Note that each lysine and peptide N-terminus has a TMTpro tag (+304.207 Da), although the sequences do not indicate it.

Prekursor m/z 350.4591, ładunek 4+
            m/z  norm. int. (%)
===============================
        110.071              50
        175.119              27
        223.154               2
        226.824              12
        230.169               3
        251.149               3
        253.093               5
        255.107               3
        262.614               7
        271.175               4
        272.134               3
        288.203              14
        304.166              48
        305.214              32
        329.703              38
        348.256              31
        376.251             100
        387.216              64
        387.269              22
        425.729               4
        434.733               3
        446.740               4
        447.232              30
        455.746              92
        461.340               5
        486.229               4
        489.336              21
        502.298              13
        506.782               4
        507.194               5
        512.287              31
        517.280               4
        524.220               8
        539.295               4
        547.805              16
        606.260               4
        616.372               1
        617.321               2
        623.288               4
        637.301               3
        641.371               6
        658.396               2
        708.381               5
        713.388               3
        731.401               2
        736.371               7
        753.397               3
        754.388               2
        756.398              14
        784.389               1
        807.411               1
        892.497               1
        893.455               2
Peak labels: 175.119 y(1) +R, 288.203 y(2) +I, 387.269 y(3) +V, 502.298 y(4) +D, 658.396 y(5) +R, 329.703 y(5)++, 387.216 y(6)++ +D, 455.746 y(7)++ +H, 304.166 y(7)+++, 512.287 y(8)++ +L, 376.251 b(1) +A, 489.336 b(2) +L, 506.782 b(6)++, 271.175 y(2)-NH3, 641.371 y(5)-NH3, 756.398 y(6)-NH3, 893.455 y(7)-NH3, 446.740 y(7)-H2O++, 447.232 y(7)-NH3++, 348.256 a(1), 461.340 a(2), 223.154 int LH-CO, 251.149 int LH, 253.093 int HD, 272.134 int DR, 486.229 int DRDV, 524.220 int HDRD, 110.071 imm H, 305.214 whole tag
Peptide call: ALHDRDVIR, probability 0.99
Elemental formula: C54[13C]7H104N18[15N]2O17; Calculated mass: 1397.8064 Da; Mass error: +0.6 ppm; Share of listed intensity explained: 87%; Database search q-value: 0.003; Observed mass: 1397.807 Da; Termini: one end was not made by the enzyme; Residues whose order the peaks leave open: none

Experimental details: Cleavage enzyme: trypsin. MS used: Orbitrap Fusion Lumos.